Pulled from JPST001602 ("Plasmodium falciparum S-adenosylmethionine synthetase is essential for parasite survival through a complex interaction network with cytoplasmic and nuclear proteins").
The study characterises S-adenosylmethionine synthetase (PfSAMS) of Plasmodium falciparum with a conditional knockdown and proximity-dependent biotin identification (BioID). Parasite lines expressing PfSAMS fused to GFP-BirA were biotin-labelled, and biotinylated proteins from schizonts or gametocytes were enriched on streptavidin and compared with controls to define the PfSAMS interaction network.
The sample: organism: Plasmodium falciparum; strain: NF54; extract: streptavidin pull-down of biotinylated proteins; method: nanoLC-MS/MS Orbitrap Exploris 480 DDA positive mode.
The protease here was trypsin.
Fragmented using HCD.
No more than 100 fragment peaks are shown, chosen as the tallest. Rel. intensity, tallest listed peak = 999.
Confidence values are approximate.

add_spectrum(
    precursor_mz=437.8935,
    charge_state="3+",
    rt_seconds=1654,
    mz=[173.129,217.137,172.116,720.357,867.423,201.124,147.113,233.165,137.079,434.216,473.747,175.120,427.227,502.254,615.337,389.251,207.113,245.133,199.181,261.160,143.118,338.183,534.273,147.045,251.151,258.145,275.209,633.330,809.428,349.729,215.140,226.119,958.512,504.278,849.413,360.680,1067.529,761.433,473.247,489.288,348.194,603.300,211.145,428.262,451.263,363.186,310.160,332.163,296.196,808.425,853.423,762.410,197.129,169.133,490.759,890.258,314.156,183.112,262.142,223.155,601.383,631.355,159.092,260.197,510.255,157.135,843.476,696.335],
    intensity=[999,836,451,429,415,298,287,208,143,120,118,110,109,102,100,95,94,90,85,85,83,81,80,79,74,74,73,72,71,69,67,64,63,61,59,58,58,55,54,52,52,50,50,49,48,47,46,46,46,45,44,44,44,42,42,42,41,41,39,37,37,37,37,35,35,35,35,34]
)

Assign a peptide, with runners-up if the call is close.
MISLFSEDNKK, 99%

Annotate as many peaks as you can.
217.137 a2; 720.357 y6; 867.423 y7; 147.113 y1; 434.216 y7++; 389.251 y3; 245.133 b2; 534.273 y9++; 275.209 y2; 633.330 y5; 504.278 y4; 849.413 y7-H2O; 360.680 y6++; 1067.529 y9; 348.194 SLF internal; 332.163 b3; 490.759 y8++; 314.156 b3-H2O

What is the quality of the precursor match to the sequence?
By calculation the m/z is 437.8920, which means an error of +3.5 ppm.

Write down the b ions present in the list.
b2 and b3.

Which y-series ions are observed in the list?
y1, y2, y3, y4, y5, y6, y7, y8 and y9.